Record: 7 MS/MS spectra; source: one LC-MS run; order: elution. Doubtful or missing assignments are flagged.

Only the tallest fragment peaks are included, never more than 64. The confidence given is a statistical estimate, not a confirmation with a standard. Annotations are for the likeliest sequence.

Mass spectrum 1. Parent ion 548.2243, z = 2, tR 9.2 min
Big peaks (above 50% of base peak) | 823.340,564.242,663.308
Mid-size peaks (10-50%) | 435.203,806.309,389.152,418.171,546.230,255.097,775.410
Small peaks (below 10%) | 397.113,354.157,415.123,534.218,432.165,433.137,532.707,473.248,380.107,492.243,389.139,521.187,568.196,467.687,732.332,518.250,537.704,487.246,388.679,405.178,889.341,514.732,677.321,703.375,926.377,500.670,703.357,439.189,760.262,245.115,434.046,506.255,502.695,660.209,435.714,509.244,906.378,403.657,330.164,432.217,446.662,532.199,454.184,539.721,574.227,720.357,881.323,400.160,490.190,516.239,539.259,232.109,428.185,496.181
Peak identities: a_2 245.12, b_2-H2O 255.10, y_6-NH3^2 403.66, b_3-H2O 415.12, y_3-NH3 418.17, b_3 433.14, y_3 435.20, y_7-NH3^2 454.18, b_4 532.20, y_4-H2O 546.23, y_4 564.24, y_5 663.31, y_6-NH3 806.31, y_6 823.34, y_7-H2O 906.38
Interpretation: [Acetyl]-ETC[Carbamidomethyl]VEC[Carbamidomethyl]QK
ID confidence: 90%
Other contenders: nothing close
Error: -2.9 ppm

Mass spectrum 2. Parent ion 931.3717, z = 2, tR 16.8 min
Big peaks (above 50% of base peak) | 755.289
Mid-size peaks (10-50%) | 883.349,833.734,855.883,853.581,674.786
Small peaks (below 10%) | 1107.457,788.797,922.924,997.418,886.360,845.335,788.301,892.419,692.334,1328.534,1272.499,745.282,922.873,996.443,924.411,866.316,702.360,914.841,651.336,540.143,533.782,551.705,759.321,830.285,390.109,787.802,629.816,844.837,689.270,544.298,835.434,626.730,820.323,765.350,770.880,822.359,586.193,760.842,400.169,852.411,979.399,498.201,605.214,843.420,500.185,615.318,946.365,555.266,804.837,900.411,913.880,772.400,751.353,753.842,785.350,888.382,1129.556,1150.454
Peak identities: y_5 755.29, y_13^2 787.80, y_13^2 isotope 788.30, y_13^2 2nd isotope 788.80, b_9 866.32, y_6 883.35, parent-NH3^2 922.87, b_10 979.40, y_7 996.44, b_11 1107.46
Interpretation: SSLSC[Carbamidomethyl]GGGC[Carbamidomethyl]LQPC[Carbamidomethyl]C[Carbamidomethyl]YR
ID confidence: 65%
Other contenders: nothing close

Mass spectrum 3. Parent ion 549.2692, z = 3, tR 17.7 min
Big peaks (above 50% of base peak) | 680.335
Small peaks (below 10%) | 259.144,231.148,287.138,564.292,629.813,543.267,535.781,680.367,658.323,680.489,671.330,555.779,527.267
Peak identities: none made
Interpretation: unknown

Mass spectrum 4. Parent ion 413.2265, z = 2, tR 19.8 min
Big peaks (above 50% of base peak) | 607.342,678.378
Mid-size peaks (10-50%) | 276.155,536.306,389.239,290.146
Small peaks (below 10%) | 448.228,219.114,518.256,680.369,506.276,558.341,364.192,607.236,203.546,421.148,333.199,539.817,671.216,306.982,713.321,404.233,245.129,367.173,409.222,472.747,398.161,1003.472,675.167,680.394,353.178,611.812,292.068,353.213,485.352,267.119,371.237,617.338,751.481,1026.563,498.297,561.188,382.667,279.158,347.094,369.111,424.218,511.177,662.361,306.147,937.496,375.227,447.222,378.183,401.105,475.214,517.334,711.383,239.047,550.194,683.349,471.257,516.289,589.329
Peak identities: none made
Interpretation: none found

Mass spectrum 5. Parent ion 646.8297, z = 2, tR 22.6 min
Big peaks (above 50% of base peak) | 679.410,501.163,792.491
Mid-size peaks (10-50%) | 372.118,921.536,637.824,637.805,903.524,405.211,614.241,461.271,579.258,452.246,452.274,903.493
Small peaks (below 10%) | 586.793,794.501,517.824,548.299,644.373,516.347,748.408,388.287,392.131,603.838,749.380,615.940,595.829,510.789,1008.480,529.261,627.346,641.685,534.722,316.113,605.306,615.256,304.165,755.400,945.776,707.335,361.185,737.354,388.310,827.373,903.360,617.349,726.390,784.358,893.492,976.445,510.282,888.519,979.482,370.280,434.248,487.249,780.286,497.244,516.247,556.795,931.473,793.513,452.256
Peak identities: y_3-H2O 370.28, b_3 372.12, y_3 388.29, int IYQ 405.21, y_7-H2O^2 452.27, y_7^2 461.27, b_4 501.16, y_4 516.35, b_5 614.24, parent-H2O^2 637.82, y_5 679.41, y_6 792.49, y_7-H2O 903.52, y_7 921.54
Interpretation: C[Pyro-carbamidomethyl]DLEIYQLKK
ID confidence: 70%
Other contenders: nothing close

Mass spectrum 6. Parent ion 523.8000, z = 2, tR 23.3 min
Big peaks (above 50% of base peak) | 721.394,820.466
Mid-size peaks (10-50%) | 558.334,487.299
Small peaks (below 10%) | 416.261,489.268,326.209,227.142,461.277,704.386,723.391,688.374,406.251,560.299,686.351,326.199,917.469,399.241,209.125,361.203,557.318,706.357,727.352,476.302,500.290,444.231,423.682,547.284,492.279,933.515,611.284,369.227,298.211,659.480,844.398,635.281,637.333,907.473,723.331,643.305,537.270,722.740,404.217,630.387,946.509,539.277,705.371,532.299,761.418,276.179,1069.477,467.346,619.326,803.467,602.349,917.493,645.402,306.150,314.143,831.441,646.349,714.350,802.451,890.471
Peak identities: b_2-H2O 209.13, b_2 227.14, a_3 298.21, b_3 326.21, y_6^2 361.20, y_3-NH3 399.24, y_3 416.26, a_4 461.28, y_4 487.30, b_4 489.27, y_5 558.33, b_5 560.30, y_6 721.39, y_7 820.47, y_8-NH3 890.47
Interpretation: [Delta:H(2)C(2)]-LSVYAALQR
ID confidence: 85%
Other contenders: nothing close
Error: -6.3 ppm

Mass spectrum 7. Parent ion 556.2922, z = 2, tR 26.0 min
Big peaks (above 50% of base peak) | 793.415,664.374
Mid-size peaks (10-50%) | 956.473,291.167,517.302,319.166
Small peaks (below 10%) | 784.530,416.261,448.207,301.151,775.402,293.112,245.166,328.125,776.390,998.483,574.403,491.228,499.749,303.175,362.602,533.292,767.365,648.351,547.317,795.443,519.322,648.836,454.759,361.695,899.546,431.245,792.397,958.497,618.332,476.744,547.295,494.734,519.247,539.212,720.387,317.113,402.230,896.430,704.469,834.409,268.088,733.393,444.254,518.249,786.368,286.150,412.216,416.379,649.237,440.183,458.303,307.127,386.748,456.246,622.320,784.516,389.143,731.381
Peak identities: y_2-NH3 286.15, a_2 291.17, int YE 293.11, b_2-H2O 301.15, y_2 303.18, b_2 319.17, y_3 416.26, b_3 448.21, y_4 517.30, parent-H2O^2 547.30, y_5 664.37, y_6-H2O 775.40, y_6-NH3 776.39, y_6 793.42, y_7 956.47
Interpretation: [Acetyl]-IYEFTLQR
ID confidence: 75%
Other contenders: nothing close

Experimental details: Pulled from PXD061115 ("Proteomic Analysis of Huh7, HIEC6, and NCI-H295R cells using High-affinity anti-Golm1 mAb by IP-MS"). The biological material was derived from Homo sapiens. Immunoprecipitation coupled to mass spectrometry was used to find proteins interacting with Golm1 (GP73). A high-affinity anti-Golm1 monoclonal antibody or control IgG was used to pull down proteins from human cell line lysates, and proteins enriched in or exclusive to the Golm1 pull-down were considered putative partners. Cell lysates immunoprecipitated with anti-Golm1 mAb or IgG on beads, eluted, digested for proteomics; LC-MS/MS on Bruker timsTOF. The sample: strain: HIEC-6; treatment: control IgG pull-down; extract: immunoprecipitation. The proteins underwent trypsin digestion. Tandem mass spectra were obtained on Bruker Daltonics timsTOF series.